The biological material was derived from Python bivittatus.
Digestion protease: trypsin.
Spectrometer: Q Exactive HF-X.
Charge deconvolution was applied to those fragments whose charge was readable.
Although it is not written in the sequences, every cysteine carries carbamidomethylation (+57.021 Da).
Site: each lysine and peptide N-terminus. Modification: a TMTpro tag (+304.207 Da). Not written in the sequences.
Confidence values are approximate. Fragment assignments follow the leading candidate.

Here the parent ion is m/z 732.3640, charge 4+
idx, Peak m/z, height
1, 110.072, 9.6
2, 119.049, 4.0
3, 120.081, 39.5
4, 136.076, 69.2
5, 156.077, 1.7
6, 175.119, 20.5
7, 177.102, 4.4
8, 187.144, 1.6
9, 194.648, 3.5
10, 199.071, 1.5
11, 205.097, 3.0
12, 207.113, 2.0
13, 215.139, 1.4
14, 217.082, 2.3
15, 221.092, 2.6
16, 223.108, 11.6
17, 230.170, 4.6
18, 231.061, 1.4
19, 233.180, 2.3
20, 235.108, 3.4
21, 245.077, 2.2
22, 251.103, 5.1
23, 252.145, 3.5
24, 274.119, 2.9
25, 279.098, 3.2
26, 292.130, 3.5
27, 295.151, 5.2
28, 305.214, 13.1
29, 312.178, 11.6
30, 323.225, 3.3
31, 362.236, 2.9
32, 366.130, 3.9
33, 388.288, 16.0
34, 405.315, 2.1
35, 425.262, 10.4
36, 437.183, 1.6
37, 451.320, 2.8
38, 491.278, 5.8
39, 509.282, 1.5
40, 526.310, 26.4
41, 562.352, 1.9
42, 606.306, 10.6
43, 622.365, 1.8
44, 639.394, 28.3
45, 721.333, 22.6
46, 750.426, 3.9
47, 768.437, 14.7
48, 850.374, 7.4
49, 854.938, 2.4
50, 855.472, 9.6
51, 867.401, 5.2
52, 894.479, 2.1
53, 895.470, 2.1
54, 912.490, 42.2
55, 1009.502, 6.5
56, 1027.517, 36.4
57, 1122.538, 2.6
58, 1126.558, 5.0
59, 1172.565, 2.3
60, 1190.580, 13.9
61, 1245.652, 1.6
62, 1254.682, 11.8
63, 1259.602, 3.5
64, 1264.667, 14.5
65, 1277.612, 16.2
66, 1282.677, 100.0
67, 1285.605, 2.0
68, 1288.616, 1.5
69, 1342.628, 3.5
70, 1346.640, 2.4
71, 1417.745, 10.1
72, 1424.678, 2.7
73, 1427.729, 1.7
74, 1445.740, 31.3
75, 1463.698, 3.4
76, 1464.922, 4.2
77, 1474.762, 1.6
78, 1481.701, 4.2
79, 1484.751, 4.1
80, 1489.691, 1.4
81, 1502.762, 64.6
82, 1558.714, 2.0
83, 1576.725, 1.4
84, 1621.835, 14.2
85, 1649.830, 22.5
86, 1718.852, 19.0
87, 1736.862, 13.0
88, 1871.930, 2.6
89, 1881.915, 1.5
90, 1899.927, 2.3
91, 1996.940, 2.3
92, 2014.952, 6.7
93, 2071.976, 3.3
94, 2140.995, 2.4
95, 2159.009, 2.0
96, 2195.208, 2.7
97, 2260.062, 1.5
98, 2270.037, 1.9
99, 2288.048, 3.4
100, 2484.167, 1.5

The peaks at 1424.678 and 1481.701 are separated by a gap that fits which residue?
A difference of 57.023 is observed; it matches glycine (G), residue mass 57.021.

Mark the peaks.
175.119,y1
312.178,y2
425.262,y3
526.310,y4
639.394,y5
768.437,y6
855.472,y7
912.490,y8
1027.517,y9
1190.580,y10
1277.612,y11
1424.678,y12
1481.701,y13
362.236,b1
491.278,b2
606.306,b3
721.333,b4
850.374,b5
1282.677,b6
1445.740,b7
1502.762,b8
1649.830,b9
1736.862,b10
1899.927,b11
2014.952,b12
2071.976,b13
2159.009,b14
2288.048,b15
295.151,y2-NH3
509.282,y4-NH3
622.365,y5-NH3
750.426,y6-H2O
894.479,y8-H2O
895.470,y8-NH3
1009.502,y9-H2O
1172.565,y10-H2O
1259.602,y11-H2O
1463.698,y13-H2O
1264.667,b6-H2O
1427.729,b7-H2O
1484.751,b8-H2O
1718.852,b10-H2O
1881.915,b11-H2O
1996.940,b12-H2O
2140.995,b14-H2O
2270.037,b15-H2O
2484.167,b17-H2O
1254.682,a6
1417.745,a7
1474.762,a8
1621.835,a9
1871.930,a11
2260.062,a15
177.102,int. GF-CO
187.144,int. LT-CO
199.071,int. SE-H2O
205.097,int. GF
207.113,int. FS-CO
215.139,int. LT
217.082,int. SE
221.092,int. YG
223.108,int. SY-CO
231.061,int. DD
235.108,int. FS
245.077,int. ED
251.103,int. SY
274.119,int. GFS-H2O
279.098,int. YD
292.130,int. GFS
366.130,int. SYD
562.352,int. EK
110.072,immonium H
120.081,immonium F
136.076,immonium Y
305.214,tag ion

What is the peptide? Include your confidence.
GEDDEKYGFSYDGSELTIHR
Assignment confidence: very strong

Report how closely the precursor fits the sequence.
Calc. m/z 732.3642, error -0.3 ppm.

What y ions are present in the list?
y1, y2, y3, y4, y5, y6, y7, y8, y9, y10, y11, y12 and y13.

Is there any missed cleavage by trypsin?
1, located after K6.

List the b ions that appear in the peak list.
b1, b2, b3, b4, b5, b6, b7, b8, b9, b10, b11, b12, b13, b14 and b15.